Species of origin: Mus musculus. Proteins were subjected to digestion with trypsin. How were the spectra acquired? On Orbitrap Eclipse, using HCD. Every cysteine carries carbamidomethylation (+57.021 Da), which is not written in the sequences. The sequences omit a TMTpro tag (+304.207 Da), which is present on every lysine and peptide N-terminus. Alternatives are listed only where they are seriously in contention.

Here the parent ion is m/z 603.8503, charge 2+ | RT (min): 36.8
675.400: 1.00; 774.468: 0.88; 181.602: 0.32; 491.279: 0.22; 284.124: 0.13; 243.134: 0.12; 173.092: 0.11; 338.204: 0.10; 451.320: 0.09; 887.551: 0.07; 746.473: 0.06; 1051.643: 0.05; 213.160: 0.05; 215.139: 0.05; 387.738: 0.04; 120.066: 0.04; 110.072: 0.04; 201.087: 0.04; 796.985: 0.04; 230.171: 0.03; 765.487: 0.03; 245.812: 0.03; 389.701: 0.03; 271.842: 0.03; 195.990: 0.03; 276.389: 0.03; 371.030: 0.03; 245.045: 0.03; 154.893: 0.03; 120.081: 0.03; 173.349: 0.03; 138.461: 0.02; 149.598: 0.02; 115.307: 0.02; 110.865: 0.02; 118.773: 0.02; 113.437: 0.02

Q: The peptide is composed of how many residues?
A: Residues: 9.

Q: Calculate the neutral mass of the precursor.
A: The value is 1205.686 Da, the product of (m/z − 1.00728) and 2.

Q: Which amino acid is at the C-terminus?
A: Threonine, i.e. T.

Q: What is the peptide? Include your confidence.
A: GEIAVLEAT (99%)

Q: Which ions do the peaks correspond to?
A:
ion	m/z
y1 +T	120.066
b2 +GE	491.279
b4 +IA	675.400
b5 +V	774.468
b6 +L	887.551
y2-H2O	173.092
a5	746.473
int. EA	201.087
int. VL	213.160
int. EI-CO	215.139
int. EI	243.134

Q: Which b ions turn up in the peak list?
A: b2, b4, b5 and b6.

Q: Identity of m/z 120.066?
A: Ion: y1. m/z: 120.066. Corresponds to the last residue (T), charge 1+.

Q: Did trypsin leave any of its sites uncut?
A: Zero missed sites.